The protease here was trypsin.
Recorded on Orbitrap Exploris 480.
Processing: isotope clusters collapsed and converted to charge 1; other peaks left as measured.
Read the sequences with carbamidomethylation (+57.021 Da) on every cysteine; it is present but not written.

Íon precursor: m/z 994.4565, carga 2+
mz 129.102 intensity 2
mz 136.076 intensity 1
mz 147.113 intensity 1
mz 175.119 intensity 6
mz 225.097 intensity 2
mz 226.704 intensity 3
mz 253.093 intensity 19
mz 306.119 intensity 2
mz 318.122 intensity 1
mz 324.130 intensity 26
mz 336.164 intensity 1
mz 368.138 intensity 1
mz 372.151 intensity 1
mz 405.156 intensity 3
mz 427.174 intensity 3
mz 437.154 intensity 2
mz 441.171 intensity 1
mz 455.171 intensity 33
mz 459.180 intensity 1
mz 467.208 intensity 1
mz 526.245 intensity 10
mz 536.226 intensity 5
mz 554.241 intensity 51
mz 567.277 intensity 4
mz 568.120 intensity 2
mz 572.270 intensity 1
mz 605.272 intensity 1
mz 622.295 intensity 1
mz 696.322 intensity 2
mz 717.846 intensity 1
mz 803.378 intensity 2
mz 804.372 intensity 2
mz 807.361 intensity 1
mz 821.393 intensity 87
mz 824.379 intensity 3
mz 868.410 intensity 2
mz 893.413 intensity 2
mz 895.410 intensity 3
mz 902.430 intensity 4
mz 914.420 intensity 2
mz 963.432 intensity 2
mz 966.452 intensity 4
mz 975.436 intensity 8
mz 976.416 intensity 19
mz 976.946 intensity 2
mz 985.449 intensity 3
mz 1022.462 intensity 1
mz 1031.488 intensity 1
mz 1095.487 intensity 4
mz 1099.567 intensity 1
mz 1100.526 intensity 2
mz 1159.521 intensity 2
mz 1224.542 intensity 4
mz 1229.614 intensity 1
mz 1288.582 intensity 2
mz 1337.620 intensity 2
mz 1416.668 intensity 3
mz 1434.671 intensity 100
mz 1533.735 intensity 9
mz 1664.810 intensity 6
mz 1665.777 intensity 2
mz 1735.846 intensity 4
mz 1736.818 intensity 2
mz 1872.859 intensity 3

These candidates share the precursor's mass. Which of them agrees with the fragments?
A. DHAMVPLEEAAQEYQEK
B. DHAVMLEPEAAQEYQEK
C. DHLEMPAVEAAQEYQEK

A
For the b and y ions, the match counts are 22 for A, 18 for B and 13 for C.

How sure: firm
Marked peaks: y1-18 129.102 | imm. Y 136.076 | y1 147.113 | a2 225.097 | b2 253.093 | b3-18 306.119 | b3 324.130 | a4 427.174 | b4-18 437.154 | b4 455.171 | a5 526.245 | b5-18 536.226 | b5 554.241 | y4 567.277 | y5 696.322 | y12^2 717.846 | y6-17 807.361 | y6 824.379 | y15^2 868.410 | b8 893.413 | y7 895.410 | y8 966.452 | precursor-18^2 985.449 | b9 1022.462 | y9 1095.487 | y10 1224.542 | y11 1337.620 | y12-18 1416.668 | y12 1434.671 | y13 1533.735 | y14 1664.810 | y15 1735.846 | y16 1872.859